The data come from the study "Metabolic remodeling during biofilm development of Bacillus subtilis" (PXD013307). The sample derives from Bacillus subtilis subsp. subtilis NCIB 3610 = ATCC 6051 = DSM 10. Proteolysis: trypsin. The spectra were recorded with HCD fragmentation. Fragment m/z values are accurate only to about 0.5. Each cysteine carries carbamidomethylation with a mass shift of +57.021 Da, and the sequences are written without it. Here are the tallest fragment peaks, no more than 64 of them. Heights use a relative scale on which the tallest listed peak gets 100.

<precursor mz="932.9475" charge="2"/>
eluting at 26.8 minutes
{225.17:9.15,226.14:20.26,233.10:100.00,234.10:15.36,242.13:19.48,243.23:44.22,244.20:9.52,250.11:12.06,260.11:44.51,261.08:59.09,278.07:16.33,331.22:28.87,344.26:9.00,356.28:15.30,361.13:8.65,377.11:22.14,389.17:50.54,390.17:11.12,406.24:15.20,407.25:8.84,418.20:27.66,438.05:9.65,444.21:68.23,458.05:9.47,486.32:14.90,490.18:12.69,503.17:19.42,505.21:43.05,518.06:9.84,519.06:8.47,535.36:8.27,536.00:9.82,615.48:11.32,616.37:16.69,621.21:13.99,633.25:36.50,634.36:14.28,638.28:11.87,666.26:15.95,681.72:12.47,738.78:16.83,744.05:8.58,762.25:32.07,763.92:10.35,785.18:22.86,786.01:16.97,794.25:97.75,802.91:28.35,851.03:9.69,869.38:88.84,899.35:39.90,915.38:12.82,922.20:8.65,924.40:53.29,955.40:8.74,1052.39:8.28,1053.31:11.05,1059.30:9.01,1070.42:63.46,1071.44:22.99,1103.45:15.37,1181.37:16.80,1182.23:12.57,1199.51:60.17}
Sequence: FLQNYEGNHEQSSALK
Match probability: 0.99
Not ruled out: nothing close
Modifications: none
Calculated monoisotopic mass: 1863.8751 Da
Mass error: +2.8 ppm
Bonds covered: 12 of 15
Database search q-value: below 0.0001
Protein match: Prespore-specific transcriptional regulator RsfA (rsfA, P39650)
Protein positions: 166-181
Observed mass: 1863.880 Da
Residues whose order the peaks leave open: F1-L2, G7-N8, L15-K16
Explained peaks: a2 = 233.10; y10 = 1070.42; y11 = 1199.51; b2 = 261.08; parent-H2O++ = 924.40; b3 = 389.17; y2 = 260.11; y5 = 505.21; y8 = 899.35; y6 = 633.25; y7 = 762.25; y3 = 331.22; y14++ = 802.91; y4 = 418.20; y10 isotope = 1071.44; y2-H2O = 242.13; b4 = 503.17; y13++ = 738.78; b5 = 666.26; b9 = 1103.45; y6 isotope = 634.36; y12++ = 681.72; a5 = 638.28; b3 isotope = 390.17; a3 = 361.13; y10-H2O = 1052.39